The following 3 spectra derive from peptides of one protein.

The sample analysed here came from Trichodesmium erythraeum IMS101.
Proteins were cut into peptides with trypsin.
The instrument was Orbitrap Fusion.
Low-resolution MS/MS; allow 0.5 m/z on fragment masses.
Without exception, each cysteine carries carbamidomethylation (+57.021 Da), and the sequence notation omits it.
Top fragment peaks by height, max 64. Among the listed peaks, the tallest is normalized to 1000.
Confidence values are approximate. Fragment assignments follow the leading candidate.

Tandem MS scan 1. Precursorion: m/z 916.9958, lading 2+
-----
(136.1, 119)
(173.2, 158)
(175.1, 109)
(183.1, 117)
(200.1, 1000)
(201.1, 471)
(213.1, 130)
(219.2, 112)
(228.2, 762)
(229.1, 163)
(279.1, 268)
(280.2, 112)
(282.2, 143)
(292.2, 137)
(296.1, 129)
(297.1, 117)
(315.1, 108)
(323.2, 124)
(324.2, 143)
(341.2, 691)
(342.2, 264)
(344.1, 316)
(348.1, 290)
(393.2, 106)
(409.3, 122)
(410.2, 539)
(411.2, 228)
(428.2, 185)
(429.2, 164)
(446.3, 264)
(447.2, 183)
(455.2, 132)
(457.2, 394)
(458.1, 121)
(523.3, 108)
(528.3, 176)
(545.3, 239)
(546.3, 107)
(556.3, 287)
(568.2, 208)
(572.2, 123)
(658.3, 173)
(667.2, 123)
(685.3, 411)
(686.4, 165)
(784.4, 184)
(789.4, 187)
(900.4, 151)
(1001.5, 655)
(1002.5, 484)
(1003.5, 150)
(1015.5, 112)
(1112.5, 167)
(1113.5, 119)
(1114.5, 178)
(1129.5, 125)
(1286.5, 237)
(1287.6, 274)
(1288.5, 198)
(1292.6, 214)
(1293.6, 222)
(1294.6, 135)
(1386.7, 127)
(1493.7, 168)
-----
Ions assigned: 136.1 (Imm-Y) | 200.1 (a2) | 228.2 (b2) | 323.2 (b3-H2O) | 324.2 (b3-NH3) | 341.2 (b3) | 410.2 (b4-H2O) | 428.2 (b4) | 446.3 (y4) | 523.3 (b5-H2O) | 528.3 (y5-NH3) | 545.3 (y5) | 546.3 (y5 isotope) | 658.3 (y6) | 789.4 (y7) | 1001.5 (y9) | 1002.5 (y9 isotope) | 1112.5 (y10-NH3) | 1113.5 (y10-NH3 isotope) | 1129.5 (y10) | 1292.6 (y11)
Peptide: NLISIYQPDMLVEVAK
Reliability: 0.99
Runners-up: none

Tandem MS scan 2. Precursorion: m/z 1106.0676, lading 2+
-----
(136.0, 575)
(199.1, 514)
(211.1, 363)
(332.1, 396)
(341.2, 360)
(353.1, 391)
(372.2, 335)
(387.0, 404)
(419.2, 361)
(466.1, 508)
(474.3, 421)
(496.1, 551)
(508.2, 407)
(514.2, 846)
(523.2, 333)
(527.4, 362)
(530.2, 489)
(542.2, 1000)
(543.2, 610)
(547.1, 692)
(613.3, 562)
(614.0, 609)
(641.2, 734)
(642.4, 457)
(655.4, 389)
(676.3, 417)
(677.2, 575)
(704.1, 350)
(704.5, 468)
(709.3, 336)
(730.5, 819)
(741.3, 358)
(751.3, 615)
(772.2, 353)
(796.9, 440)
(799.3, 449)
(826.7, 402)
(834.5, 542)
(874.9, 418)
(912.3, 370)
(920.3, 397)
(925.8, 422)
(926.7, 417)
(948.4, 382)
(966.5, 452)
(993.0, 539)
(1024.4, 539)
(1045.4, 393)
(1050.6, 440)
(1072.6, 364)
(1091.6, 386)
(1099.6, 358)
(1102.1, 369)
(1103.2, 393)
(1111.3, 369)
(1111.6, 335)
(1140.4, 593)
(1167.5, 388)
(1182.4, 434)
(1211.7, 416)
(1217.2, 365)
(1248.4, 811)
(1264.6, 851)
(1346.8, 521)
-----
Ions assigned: 332.1 (y3) | 419.2 (y4) | 542.2 (b5) | 547.1 (y5) | 641.2 (b6) | 676.3 (y6) | 799.3 (b8) | 912.3 (b9) | 1072.6 (y10)
Peptide: SDSDHVASLINLGLIEQSQGK
Reliability: 0.99
Runners-up: none

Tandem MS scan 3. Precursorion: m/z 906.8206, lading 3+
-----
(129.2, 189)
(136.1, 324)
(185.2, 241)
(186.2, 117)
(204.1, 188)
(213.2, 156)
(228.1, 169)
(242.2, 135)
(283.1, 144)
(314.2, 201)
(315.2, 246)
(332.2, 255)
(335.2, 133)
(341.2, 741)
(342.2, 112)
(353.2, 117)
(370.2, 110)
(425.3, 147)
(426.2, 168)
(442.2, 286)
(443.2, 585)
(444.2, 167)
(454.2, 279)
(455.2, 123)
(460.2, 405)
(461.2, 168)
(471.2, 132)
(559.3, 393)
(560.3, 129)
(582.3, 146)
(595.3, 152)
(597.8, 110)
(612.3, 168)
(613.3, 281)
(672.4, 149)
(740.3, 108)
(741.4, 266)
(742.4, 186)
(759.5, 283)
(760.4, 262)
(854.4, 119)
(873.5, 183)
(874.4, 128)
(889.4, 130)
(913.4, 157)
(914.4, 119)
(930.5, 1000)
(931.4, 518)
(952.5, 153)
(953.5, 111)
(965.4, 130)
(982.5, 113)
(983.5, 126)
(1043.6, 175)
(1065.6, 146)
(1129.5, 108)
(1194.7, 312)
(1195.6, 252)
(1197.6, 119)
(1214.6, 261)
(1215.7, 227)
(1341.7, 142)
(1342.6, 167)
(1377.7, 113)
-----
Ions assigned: 136.1 (Imm-Y) | 185.2 (a2) | 204.1 (y2) | 213.2 (b2) | 314.2 (y3-H2O) | 315.2 (y3-NH3) | 332.2 (y3) | 341.2 (b3) | 426.2 (b8^2 or a4) | 442.2 (y4-H2O) | 443.2 (y4-NH3) | 444.2 (y4-NH3 isotope) | 454.2 (b4) | 460.2 (y4) | 461.2 (y4 isotope) | 559.3 (y5) | 560.3 (y5 isotope) | 582.3 (b5) | 597.8 (b11^2) | 672.4 (y6) | 741.4 (y7-H2O) | 759.5 (y7) | 873.5 (y8) | 874.4 (y8 isotope) | 913.4 (y9-NH3) | 930.5 (y9) | 931.4 (y9 isotope) | 952.5 (b9) | 953.5 (b9 isotope) | 1043.6 (y10) | 1065.6 (b10) | 1194.7 (b11) | 1195.6 (b11 isotope) | 1197.6 (y12-NH3) | 1214.6 (y12) | 1215.7 (y12 isotope) | 1341.7 (b12) | 1377.7 (y13)
Peptide: LVQLKPDGTLEFYGNIGNSLVQQGK
Reliability: 0.99
Runners-up: none

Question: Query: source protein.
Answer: Methyltransferase FkbM family (Tery_1251, Q116H8).

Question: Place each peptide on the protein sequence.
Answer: SDSDHVASLINLGLIEQSQGK (33-53), LVQLKPDGTLEFYGNIGNSLVQQGK (98-122), NLISIYQPDMLVEVAK (365-380).

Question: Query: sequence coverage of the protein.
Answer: Coverage 15% (62/415 residues).